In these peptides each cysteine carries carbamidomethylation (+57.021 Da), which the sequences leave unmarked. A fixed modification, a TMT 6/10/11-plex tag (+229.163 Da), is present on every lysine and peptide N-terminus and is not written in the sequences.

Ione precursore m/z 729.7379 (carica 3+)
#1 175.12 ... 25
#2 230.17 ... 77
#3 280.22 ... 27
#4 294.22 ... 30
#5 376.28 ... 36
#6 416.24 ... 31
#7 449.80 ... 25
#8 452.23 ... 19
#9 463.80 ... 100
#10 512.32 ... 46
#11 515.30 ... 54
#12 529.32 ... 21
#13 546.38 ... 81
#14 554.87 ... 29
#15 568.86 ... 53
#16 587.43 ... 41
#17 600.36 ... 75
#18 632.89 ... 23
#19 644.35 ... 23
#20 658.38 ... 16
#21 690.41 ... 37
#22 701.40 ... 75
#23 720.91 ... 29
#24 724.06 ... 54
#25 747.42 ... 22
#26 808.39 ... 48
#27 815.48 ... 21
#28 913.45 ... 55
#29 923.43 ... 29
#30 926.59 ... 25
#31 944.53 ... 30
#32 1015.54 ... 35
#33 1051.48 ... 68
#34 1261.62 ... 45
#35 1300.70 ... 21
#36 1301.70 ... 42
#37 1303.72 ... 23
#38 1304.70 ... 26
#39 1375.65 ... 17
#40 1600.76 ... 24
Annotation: y1 at 175.12; intact tag at 230.17; b1++ at 294.22; y3 at 452.23; b4++ at 463.80; b5++ at 512.32; b6++ at 568.86; b1 at 587.43; b7++ at 632.89; b8++ at 690.41; p-NH3+++ at 724.06; b9++ at 747.42; y6 at 808.39; y7 at 923.43; b4 at 926.59; y8 at 1051.48; y10 at 1261.62; y11 at 1375.65; y13 at 1600.76
Rank 1: KPQNPIQDNLENYR, 0.99
Mods: only the fixed ones; Chemical formula: C90[13C]8H157N25[15N]2O29; Theoretical neutral mass: 2186.1850 Da; Intensity explained: 50%; Bond coverage: 10 of 13; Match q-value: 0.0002; Order taken from the database: P2-Q3, L10-E11, N12-Y13
Further peaks fit a co-eluting peptide: GIDEGPDGLK/2 at m/z 729.91, with y1 at 376.28; b3 at 515.30; y3 at 546.38; b4 at 644.35; y6 at 815.48; b7 at 913.45; y7 at 944.53

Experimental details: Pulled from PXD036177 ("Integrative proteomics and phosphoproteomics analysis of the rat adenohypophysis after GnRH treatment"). The material is from Rattus norvegicus. The proteins had been digested by trypsin. The fragmentation method was HCD, and the measurements were made on Q Exactive HF.